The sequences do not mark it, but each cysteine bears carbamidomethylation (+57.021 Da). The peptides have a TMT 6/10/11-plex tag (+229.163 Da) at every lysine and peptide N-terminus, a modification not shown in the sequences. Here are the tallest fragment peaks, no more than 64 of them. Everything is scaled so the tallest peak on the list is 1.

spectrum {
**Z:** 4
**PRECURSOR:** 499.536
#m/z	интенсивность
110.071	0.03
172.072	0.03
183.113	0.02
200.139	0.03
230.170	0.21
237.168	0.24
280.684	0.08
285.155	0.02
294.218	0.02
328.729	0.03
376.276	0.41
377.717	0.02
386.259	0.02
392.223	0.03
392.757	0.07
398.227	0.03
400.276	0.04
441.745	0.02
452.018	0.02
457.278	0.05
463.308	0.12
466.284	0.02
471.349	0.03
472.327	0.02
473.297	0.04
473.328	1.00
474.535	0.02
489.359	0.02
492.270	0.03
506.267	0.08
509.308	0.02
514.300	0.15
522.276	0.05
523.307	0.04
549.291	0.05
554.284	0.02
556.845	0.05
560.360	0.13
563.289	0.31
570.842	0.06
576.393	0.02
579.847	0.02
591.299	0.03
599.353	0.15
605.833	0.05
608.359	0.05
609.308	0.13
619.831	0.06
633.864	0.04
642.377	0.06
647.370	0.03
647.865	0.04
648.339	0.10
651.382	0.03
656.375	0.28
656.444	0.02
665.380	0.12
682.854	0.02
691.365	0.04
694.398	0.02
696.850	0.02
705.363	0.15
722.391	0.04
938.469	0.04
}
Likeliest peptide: KS[Phospho]QENLGNLPK
Certainty: secure, 99%
Modifications: phosphorylation on S2
Chemical formula: C76[13C]12H151N19[15N]3O27P
Bond coverage: 10 of 10
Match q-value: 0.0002
Neutral mass: 1994.115 Da
Stretches of unproven order: none
Ion assignments: 172.072 int. GN, 230.170 cleaved tag, 237.168 y2(2+), 285.155 int. NLG, 294.218 b1(2+), 328.729 b2-H3PO4(2+), 376.276 y1, 377.717 b2(2+), 392.757 b3-H3PO4(2+), 441.745 b3(2+), 457.278 b4-H3PO4(2+), 473.328 y2, 506.267 b4(2+), 514.300 b5-H3PO4(2+), 554.284 b5-H2O(2+), 563.289 b5(2+), 570.842 b6-H3PO4(2+), 599.353 b7-H3PO4(2+), 619.831 b6(2+), 648.339 b7(2+), 656.375 b8-H3PO4(2+), 656.444 b2-H3PO4, 696.850 b8-NH3(2+), 705.363 b8(2+)

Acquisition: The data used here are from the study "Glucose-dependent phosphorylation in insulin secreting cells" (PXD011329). Derived from Rattus norvegicus. Recorded for this sample: strain: INS-1E; material: cell lysate; medium: Krebs-Ringer bicarbonate HEPES buffer; extract: TiO2 phosphopeptide-enriched; multiplexed conditions: high glucose 16.7 mM and low glucose 2.5 mM at 5, 30 and 60 min. Cleavage enzyme: trypsin. Spectrometer: LTQ Orbitrap Elite.